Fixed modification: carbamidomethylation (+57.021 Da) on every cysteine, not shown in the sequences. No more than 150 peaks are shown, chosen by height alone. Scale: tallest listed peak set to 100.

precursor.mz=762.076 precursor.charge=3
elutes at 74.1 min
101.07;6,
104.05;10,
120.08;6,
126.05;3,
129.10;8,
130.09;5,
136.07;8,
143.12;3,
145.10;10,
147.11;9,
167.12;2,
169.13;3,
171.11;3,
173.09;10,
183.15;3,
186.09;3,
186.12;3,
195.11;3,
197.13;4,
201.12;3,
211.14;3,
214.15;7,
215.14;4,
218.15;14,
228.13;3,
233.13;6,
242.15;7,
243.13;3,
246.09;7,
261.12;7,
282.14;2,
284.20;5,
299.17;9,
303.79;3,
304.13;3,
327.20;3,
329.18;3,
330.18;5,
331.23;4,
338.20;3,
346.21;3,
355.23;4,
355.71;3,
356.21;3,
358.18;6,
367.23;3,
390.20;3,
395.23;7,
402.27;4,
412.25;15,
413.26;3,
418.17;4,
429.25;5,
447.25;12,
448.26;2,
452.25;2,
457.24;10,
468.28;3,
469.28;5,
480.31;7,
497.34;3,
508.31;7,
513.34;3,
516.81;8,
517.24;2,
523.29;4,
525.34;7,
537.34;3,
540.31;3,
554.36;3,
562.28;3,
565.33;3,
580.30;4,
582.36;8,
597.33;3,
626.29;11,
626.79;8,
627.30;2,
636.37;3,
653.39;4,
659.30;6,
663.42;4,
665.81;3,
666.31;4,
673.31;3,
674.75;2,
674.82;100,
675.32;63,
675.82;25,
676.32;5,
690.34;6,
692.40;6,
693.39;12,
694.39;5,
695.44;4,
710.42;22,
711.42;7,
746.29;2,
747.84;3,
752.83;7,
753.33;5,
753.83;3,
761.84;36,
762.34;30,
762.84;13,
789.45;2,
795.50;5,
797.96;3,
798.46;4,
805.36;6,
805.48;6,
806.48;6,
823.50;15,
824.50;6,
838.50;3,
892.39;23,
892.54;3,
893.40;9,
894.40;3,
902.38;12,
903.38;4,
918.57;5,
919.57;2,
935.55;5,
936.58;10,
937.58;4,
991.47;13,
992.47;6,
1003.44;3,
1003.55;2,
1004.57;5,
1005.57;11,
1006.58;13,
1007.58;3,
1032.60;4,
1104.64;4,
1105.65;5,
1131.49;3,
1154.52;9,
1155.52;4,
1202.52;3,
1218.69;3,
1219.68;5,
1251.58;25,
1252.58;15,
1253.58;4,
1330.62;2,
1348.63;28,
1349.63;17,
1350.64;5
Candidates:
- QILGIQGLLPPYVSDQDTQAK: 0.99
PTMs: none; Formula: C102H166N26O33; Calculated monoisotopic mass: 2283.2111 Da; Bond coverage: 19 of 20
Peak annotations:
674.82  y12²⁺
675.32  y12²⁺ iso1
1348.63  y12
1251.58  y11
675.82  y12²⁺ iso2
892.39  y8
710.42  b7
1349.63  y12 iso1
412.25  b4
823.50  b8
1252.58  y11 iso1
218.15  y2
991.47  y9
447.25  y4
693.39  b7-NH3
626.29  y11²⁺
457.24  internal-PPYV
936.58  b9
147.11  y1
299.17  internal-GIQ
893.40  y8 iso1
1154.52  y10
129.10  y1-H2O
136.07  Y immonium
626.79  y11²⁺ iso1
261.12  internal-PY
508.31  b5-NH3
525.34  b5
395.23  b4-NH3
711.42  b7 iso1
242.15  b2
214.15  a2
358.18  internal-PPY
992.47  y9 iso1
690.34  y6
805.48  b8-H2O
233.13  internal-PY-CO
692.40  b7-H2O
101.07  a1
824.50  b8 iso1
805.36  y7
659.30  internal-PPYVSD
429.25  y4-H2O
130.09  y1-NH3
795.50  a8
918.57  b9-H2O
284.20  internal-ILG
694.39  b7-NH3 iso1
1350.64  y12 iso2
676.32  y12²⁺ iso3
1253.58  y11 iso2
1155.52  y10 iso1
355.23  b3
666.31  y12-NH3²⁺
653.39  b6
937.58  b9 iso1
186.09  internal-QG
665.81  y12-H2O²⁺
143.12  internal-LG-CO
338.20  b3-NH3
211.14  internal-LP
195.11  internal-PP
201.12  y2-NH3
329.18  y3-NH3
413.26  b4 iso1
497.34  a5
636.37  b6-NH3
171.11  internal-LG
562.28  y5
894.40  y8 iso2
673.31  y6-NH3
183.15  internal-LP-CO
346.21  y3
167.12  internal-PP-CO
1330.62  y12-H2O
448.26  y4 iso1
627.30  y11²⁺ iso2
919.57  b9-H2O iso1

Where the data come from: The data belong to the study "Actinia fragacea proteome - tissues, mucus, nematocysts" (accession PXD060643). Species: Actinia fragacea. Sample conditions: extract: SDT buffer protein extract, trypsin digest. Proteins were cut into peptides with trypsin. The measurements used Q Exactive HF as the mass spectrometer and HCD for fragmentation.